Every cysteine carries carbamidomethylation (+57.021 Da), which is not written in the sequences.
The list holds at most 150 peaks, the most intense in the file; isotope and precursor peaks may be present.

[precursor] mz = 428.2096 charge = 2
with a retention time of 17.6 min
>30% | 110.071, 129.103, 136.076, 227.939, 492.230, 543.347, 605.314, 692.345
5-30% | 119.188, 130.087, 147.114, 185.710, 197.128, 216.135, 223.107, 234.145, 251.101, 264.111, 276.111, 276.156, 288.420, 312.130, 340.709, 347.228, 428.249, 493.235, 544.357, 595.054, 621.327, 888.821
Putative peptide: YSISEEK
Probability: 98%
Modified residues: none; Chemical formula: C37H58N8O15; Theoretical neutral mass: 854.4022 Da; Mass error: +2.9 ppm; Intensity explained: 44%; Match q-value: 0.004; Taxon: Mus musculus; Precursor neutral mass: 854.405 Da; Residues the ladder does not order: S4-E5
Ion assignments: y1-H2O (129.103) | y1-NH3 (130.087) | imm(Y) (136.076) | y1 (147.114) | a2 (223.107) | b2 (251.101) | y2 (276.156) | y4 (492.230) | y4 M+1 (493.235) | y5 (605.314) | y6 (692.345)

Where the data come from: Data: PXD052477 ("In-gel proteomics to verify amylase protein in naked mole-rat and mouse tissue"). Organisms in this study: Mus musculus and Heterocephalus glaber. Sample conditions: extract: in-gel tryptic digest. Digestion enzyme: trypsin. Note that the data were acquired on Orbitrap Exploris 480 with HCD fragmentation.